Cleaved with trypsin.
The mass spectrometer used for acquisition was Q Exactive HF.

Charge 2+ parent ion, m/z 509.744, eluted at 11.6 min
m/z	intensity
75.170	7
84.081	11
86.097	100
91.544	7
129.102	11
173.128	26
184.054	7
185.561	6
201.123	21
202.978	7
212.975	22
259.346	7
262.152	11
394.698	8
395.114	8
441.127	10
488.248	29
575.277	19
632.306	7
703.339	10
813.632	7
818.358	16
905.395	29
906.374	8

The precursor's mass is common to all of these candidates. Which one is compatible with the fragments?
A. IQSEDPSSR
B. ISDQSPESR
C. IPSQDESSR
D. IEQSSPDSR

Pick B, ISDQSPESR.

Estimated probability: 99%
Annotated peaks: imm L/I = 86.097, a2 = 173.128, b2 = 201.123, y2 = 262.152, y4 = 488.248, y5 = 575.277, y6 = 703.339, y7 = 818.358, y8 = 905.395